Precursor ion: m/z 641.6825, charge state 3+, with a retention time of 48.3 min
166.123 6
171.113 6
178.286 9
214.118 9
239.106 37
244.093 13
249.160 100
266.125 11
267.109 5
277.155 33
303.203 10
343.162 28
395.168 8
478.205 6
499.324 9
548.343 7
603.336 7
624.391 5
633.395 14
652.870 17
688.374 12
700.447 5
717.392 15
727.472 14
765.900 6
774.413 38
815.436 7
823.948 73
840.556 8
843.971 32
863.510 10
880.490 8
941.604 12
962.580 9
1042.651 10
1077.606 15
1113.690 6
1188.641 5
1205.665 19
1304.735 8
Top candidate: YIVNEVQDVYRLQGVK (firm)
Chemical formula: C87H139N23O26
Explained intensity: 67%
Bond coverage: 11 of 15
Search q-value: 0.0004
Organism: Escherichia coli
Neutral mass: 1922.026 Da
Residues whose order the peaks leave open: R11-Q13, G14-K16
Explained peaks: internal-VN (214.12), internal-NE (244.09), a(2)+ (249.16), b(2)+ (277.16), y(3)+ (303.20), internal-VNE (343.16), y(10)++ (603.34), y(11)++ (652.87), y(6)+ (700.45), y(12)++ (717.39), y(13)-NH3++ (765.90), y(13)++ (774.41), y(14)-NH3++ (815.44), y(14)++ (823.95), y(7)+ (863.51), y(15)++ (880.49), y(8)+ (962.58), y(9)+ (1077.61), y(10)-NH3+ (1188.64), y(10)+ (1205.67), y(11)+ (1304.74)

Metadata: The sample was taken from Escherichia coli. The study develops and validates false-discovery-rate estimation for protein-protein interactions identified by crosslinking mass spectrometry in E. coli. In this dataset, complexes affinity-purified from E. coli K12 strains with endogenously SPA-tagged RpoB, NusG or YacL were crosslinked with the photoactivatable crosslinker sulfo-SDA. Crosslinked peptides were separated by size exclusion and acquired per fraction in duplicate injections to map the binding site of YacL on RNA polymerase. Sample details: run type: fraction series; strain: K12; material: affinity pull-down eluate from cell lysate; genotype: SPA-tagged yacL; treatment: anti-FLAG pull-down, bait YacL; extract: sulfo-SDA crosslinked tryptic peptides, peptide size exclusion fraction; fraction: SEC fraction 09. Digestion was done with trypsin. Instrument: Orbitrap Fusion Lumos.